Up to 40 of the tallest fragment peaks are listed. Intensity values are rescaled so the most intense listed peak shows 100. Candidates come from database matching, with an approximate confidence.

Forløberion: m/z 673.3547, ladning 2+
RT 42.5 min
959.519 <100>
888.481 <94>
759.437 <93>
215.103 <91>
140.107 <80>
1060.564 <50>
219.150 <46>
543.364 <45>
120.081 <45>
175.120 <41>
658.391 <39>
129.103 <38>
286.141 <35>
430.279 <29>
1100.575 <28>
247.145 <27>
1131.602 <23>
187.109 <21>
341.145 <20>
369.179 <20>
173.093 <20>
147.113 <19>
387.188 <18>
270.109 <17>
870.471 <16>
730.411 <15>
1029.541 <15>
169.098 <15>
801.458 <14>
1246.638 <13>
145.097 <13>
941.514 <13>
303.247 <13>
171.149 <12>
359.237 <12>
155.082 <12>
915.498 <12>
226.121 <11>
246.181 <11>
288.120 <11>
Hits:
  VDATAETDLAK[Propionyl]R [0.90]
Modified residues: propionylation on K11
Elemental formula: C56H96N16O22
Monoisotopic mass: 1344.6885 Da
Precursor mass error: +4.7 ppm
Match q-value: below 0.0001
Fragment annotation:
y1 175.120
y2 359.237
y3 430.279
y4 543.364
y5 658.391
y6 759.437
y7 888.481
y8 959.519
y9 1060.564
y10 1131.602
y11 1246.638
b2 215.103
b3 286.141
b4 387.188
y7-H2O 870.471
y8-H2O 941.514
b4-H2O 369.179
a2 187.109
internal AT-CO 145.097
internal AT-H2O 155.082
internal AT 173.093
internal DAT-H2O 270.109
internal DAT 288.120

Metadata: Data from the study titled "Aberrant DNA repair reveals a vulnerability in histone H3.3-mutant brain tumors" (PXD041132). Organism: Homo sapiens. Sample conditions: strain: U2OS; material: cells (histone gel bands from total extract). Cleaved with trypsin. Acquisition details: instrument Q Exactive HF, fragmentation HCD.